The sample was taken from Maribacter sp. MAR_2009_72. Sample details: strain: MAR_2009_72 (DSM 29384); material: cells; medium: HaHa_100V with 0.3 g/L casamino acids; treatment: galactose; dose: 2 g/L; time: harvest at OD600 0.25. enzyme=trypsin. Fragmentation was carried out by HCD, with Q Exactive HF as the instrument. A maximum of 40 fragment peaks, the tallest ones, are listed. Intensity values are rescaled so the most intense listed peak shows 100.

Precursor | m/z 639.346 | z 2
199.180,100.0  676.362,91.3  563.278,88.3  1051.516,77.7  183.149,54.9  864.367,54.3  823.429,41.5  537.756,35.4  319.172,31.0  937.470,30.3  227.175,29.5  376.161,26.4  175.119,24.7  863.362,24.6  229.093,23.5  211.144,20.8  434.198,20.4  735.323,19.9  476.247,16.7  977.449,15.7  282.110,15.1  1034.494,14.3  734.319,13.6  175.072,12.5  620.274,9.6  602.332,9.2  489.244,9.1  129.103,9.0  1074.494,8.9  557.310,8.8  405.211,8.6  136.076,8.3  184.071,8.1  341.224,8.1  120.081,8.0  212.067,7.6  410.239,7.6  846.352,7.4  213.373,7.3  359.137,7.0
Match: LLNNFISATER (low); LINNFISATER (low)
Leucine and isoleucine cannot be told apart here.
Measured neutral mass: 1276.677 Da
Fragment annotation (first sequence): imm(F) (120.081); y1 (175.119); a2 (199.180); b2 (227.175); int. NN (229.093); int. NNF (376.161); y3 (405.211); y4 (476.247); int. LNNF (489.244); y5 (563.278); b5 (602.332); y6 (676.362); y7 (823.429); y8 (937.470); y9-NH3 (1034.494); y9 (1051.516)